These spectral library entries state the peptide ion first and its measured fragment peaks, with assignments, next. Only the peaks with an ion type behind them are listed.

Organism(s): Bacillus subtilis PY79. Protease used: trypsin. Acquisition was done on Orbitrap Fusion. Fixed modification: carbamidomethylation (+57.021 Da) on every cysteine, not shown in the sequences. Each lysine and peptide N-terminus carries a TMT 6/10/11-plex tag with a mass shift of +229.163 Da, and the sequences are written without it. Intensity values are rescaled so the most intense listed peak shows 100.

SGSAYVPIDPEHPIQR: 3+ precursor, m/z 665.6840
110.0715 Th / 28.32 "imm(H)"
136.0760 Th / 44.24 "imm(Y)"
175.1193 Th / 13.54 "y1"
183.1496 Th / 14.95 "internal PI-CO"
211.1446 Th / 4.67 "internal PI"
230.1707 Th / 27.29 "whole tag"
235.1196 Th / 5.02 "internal HP"
317.1762 Th / 7.59 "y5-NH3²⁺"
326.1720 Th / 12.48 "internal PID"
364.1625 Th / 5.68 "internal PEH"
461.2570 Th / 15.14 "b3"
496.2894 Th / 6.99 "y4-NH3"
504.2995 Th / 15.94 "a4"
513.3158 Th / 38.75 "y4"
532.2945 Th / 73.10 "b4"
650.3750 Th / 34.35 "y5"
667.3633 Th / 34.50 "a5"
689.3300 Th / 3.95 "internal PIDPEH"
695.3581 Th / 100.00 "b5"
766.4317 Th / 11.50 "a6"
779.4174 Th / 5.73 "y6"
794.4267 Th / 36.72 "b6"
859.4425 Th / 7.91 "y7-NH3"
876.4703 Th / 93.55 "y7"
991.4979 Th / 12.35 "y8"
1201.6331 Th / 10.55 "y10"
Reliability: 0.90

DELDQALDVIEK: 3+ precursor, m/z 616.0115
101.0709 Th / 7.03 "imm(Q)"
102.0552 Th / 10.27 "imm(E)"
201.1238 Th / 10.57 "internal LD-CO"
229.1189 Th / 11.83 "internal LD"
230.1709 Th / 47.02 "whole tag"
244.0934 Th / 22.85 "internal DQ"
300.1562 Th / 8.56 "internal ALD"
345.1982 Th / 7.43 "b1"
357.1780 Th / 8.53 "internal LDQ"
376.2769 Th / 95.75 "y1"
474.2414 Th / 28.81 "b2"
487.3094 Th / 15.49 "y2-H2O"
505.3200 Th / 83.69 "y2"
587.3259 Th / 35.28 "b3"
618.4042 Th / 64.45 "y3"
702.3531 Th / 100.00 "b4"
717.4731 Th / 16.87 "y4"
802.4161 Th / 11.15 "a5"
830.4117 Th / 84.08 "b5"
832.5001 Th / 28.74 "y5"
873.4535 Th / 8.79 "a6"
884.4255 Th / 7.35 "b6-NH3"
901.4490 Th / 74.61 "b6"
1014.5321 Th / 7.24 "b7"
1129.5596 Th / 49.54 "b8"
Reliability: 0.99